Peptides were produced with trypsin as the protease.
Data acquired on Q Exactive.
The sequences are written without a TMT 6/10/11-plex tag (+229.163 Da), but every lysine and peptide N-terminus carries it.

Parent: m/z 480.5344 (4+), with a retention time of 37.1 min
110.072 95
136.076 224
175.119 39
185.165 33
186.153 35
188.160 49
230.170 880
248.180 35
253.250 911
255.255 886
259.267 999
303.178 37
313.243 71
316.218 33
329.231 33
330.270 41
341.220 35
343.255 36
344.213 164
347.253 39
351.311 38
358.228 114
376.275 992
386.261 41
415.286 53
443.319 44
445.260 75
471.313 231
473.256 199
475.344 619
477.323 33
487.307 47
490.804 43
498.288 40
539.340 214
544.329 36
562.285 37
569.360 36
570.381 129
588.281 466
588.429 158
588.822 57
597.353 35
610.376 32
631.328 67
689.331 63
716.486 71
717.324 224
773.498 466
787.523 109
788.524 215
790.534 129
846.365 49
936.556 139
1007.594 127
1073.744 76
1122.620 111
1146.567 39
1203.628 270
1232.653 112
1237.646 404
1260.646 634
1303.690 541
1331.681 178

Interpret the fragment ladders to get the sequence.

From precursor m/z 480.5344 and charge 4+, the neutral mass comes to 1918.108 Da.

y ions read from the C-terminal end; the starting point is water plus a proton (19.018):
y1 376.275: +357.257 = K(+229.16)
y2 475.344: +99.069 = V
y3 588.429: +113.085 = L/I
y(n) 716.486: +128.057 = a gap (could be Q, or A + G, in either order)
y(n) 1073.744: +357.258 = K(+229.16)
Mass difference, last y ion to MH+: 845.37 = unidentified residues

b-ion series, N-terminus onward, starting at 1.007 (a proton):
b1 344.213: +343.206 = N with the terminal +229.16
b2 473.256: +129.043 = E
b3 588.281: +115.025 = D
b4 717.324: +129.043 = E
b5 846.365: +129.041 = E
b6 1203.628: +357.263 = K(+229.16)
b7 1260.646: +57.018 = G
b8 1331.681: +71.035 = A
Interval from the last b ion to the full peptide (MH+ less H2O): 569.42 = unidentified residues

The peptide that matches is NEDEEKGAIVK, with a calculated mass of 1918.098 Da. These steps cannot tell L from I.

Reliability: 99%
Matched peaks: 230.170 cleaved tag; 316.218 a1; 341.220 GAIV internal; 344.213 b1; 376.275 y1; 445.260 a2; 473.256 b2; 475.344 y2; 544.329 EKG internal; 588.281 b3; 588.429 y3; 689.331 a4; 716.486 y5; 717.324 b4; 846.365 b5; 1073.744 y6; 1203.628 b6; 1232.653 a7; 1260.646 b7; 1303.690 a8; 1331.681 b8